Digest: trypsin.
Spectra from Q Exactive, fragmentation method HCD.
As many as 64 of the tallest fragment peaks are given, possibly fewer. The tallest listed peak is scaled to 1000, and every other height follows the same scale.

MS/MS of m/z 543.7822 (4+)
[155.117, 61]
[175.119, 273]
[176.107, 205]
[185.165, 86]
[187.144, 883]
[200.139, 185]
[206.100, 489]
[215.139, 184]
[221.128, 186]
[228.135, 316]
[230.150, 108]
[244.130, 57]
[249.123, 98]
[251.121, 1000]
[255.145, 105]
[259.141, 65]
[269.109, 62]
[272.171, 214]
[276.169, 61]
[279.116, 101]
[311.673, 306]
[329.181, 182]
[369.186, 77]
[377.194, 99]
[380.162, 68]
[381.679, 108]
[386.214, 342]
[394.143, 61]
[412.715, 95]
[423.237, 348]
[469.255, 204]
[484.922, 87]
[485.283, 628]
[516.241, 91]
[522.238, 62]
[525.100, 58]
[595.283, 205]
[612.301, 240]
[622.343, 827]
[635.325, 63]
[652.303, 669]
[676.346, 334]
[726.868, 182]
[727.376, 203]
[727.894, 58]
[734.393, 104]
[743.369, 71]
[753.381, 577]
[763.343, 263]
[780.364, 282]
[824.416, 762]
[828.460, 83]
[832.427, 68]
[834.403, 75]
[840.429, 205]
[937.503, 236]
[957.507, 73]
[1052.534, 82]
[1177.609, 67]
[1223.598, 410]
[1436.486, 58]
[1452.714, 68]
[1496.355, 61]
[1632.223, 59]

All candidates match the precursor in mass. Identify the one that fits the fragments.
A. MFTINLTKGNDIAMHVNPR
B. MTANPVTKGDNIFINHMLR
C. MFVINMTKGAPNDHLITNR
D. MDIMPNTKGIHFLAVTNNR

It is A, MFTINLTKGNDIAMHVNPR.

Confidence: 0.99
Annotation:
a2	251.121
internal TI-CO	187.144
y5	622.343
y7	824.416
y4	485.283
y6	753.381
y11	1223.598
y3	386.214
y12++	676.346
internal IN	228.135
y5++	311.673
y1	175.119
y11++	612.301
y8	937.503
y2	272.171
y15++	840.429
y8++	469.255
y13++ isotope	727.376
internal FT-CO	221.128
internal IN-CO	200.139
internal TI	215.139
y13++	726.868
internal TIN	329.181
internal TK	230.150
y2-NH3	255.145
b2	279.116
y6++	377.194
internal FT	249.123
y7++	412.715
y13+++	484.922
y9	1052.534
y3-NH3	369.186
b3	380.162
y13	1452.714